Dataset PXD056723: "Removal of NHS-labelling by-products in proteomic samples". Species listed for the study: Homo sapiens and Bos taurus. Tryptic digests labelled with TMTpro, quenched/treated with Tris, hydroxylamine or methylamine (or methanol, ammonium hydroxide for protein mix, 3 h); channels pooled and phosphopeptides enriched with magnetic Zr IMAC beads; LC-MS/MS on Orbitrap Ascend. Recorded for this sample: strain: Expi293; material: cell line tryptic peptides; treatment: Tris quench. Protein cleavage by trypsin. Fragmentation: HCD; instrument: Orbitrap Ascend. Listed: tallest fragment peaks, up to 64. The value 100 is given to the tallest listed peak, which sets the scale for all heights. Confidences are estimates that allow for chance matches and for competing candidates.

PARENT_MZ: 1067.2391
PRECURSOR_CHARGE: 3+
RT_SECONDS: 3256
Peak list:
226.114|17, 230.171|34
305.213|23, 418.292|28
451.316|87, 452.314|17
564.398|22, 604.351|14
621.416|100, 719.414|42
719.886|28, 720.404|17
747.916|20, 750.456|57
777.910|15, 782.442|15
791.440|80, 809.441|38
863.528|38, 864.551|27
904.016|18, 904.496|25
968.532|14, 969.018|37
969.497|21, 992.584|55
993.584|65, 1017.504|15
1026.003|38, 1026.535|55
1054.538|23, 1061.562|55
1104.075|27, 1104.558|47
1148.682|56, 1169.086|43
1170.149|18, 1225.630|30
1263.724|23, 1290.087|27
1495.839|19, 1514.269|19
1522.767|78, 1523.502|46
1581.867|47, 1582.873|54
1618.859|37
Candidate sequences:
* [TMTpro]-IK[TMTpro]NENTEGSPQEDGVELEGLK[TMTpro] with an M+1 precursor, probability 80%
* [TMTpro]-IK[TMTpro]NENTEGSPQ[Deamidated]EDGVELEGLK[TMTpro], probability 10%
Source protein: DNA topoisomerase 2-alpha (TOP2A, P11388)
Residues: 1239-1259
Neutral mass: 3198.695 Da (M+1 peak)
Labelled peaks, taking the likeliest candidate: cleaved tag = 305.21; b1 = 418.29; y1 = 451.32; y2 = 564.40; y3 = 621.42; b7(2+) = 719.41; b8(2+) = 747.92; y4 = 750.46; b9-18(2+) = 782.44; b9(2+) = 791.44; y12(2+) = 809.44; b12(2+) = 968.53; y6 = 992.58; y6+i = 993.58; b13-17(2+) = 1017.50; b14(2+) = 1054.54; b15(2+) = 1104.08; y8 = 1148.68; y9 = 1263.72; b9 = 1581.87; b9+i = 1582.87